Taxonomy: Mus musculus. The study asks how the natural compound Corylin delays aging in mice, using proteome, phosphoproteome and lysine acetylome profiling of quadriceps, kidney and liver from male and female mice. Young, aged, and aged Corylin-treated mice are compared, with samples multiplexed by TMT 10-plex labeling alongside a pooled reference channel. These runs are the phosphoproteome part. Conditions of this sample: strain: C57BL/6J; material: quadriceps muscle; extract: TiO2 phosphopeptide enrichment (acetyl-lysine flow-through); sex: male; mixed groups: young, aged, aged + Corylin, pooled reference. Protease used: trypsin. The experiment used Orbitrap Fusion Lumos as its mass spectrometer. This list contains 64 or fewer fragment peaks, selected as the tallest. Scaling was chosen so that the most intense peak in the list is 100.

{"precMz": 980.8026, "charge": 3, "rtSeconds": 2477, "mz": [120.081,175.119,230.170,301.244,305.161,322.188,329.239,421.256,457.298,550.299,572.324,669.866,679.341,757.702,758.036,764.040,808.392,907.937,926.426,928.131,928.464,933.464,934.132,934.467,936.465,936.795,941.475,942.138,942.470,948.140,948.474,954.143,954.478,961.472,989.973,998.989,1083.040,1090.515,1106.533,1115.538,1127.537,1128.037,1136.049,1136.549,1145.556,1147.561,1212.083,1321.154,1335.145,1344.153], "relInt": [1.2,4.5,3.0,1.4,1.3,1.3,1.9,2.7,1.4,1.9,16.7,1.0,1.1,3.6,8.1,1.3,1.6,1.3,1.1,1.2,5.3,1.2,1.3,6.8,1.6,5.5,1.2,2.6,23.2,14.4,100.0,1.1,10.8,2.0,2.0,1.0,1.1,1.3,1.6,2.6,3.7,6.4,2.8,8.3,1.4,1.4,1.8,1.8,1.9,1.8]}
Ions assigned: 120.081: imm F, 175.119: y1, 230.170: intact tag, 301.244: a1, 305.161: y2-NH3, 322.188: y2, 329.239: b1, 421.256: y3, 457.298: b2, 550.299: y4, 572.324: b3, 669.866: b9++, 679.341: y5, 907.937: y16-H3PO4++, 941.475: b14++, 948.140: parent-H3PO4+++, 961.472: y8-H3PO4, 989.973: b15-NH3++, 1090.515: y9-H3PO4, 1136.049: y19-H3PO4++
Ranked matches:
1) (+229.16)-VQDHRYPGREVGEENVS(+79.97)EEVFR: confident, 99%
Modified residues: a TMT 6/10/11-plex tag on the N-terminus and phosphorylation on S17
Intensity explained: 23%
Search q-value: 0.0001
Source protein: Histidine-rich calcium-binding protein (Hrc, Q9WVE4)
Residues: 88-109
Taxon: Mus musculus
Observed mass: 2939.386 Da
Order not shown by the fragments: H4-R9, E10-E14, N15-S17